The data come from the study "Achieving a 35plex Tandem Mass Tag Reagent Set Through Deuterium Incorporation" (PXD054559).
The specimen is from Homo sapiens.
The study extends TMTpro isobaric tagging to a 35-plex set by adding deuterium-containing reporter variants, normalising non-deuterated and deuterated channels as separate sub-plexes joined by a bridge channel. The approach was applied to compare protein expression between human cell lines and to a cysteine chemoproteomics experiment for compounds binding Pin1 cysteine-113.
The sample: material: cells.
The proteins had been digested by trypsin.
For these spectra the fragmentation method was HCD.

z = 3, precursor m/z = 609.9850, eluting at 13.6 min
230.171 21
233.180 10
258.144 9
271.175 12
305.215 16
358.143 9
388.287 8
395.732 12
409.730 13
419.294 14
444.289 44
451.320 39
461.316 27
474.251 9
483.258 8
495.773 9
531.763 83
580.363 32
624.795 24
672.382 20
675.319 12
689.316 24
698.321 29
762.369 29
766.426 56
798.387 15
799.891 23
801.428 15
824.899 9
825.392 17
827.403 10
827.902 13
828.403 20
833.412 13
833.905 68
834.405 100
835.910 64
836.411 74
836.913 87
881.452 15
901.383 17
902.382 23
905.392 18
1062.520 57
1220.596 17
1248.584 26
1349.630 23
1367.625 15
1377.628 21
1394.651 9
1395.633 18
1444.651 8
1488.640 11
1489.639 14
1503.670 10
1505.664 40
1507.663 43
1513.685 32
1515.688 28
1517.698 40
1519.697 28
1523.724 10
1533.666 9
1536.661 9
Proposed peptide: (+304.21)-RPMEEDGEEK(+304.21) 99%
Elemental formula: C64[13C]14H128N16[15N]4O27S
Monoisotopic mass: 1826.9330 Da
Share of listed intensity explained: 35%
Measured neutral mass: 1826.933 Da
Labelled peaks:
m/z 531.763: b6++
m/z 1062.520: b6
m/z 766.426: y4
m/z 451.320: y1
m/z 580.363: y2
m/z 461.316: b1
m/z 1248.584: b8
m/z 689.316: b9++
m/z 624.795: b8++
m/z 1349.630: y9-H2O
m/z 1377.628: b9
m/z 672.382: b3-NH3
m/z 1220.596: a8
m/z 305.215: cleaved tag
m/z 1367.625: y9
m/z 881.452: y5
m/z 801.428: b4-NH3
m/z 409.730: b4++
m/z 675.319: y9-H2O++
m/z 271.175: b2-NH3++
m/z 474.251: b5++
m/z 358.143: internal PME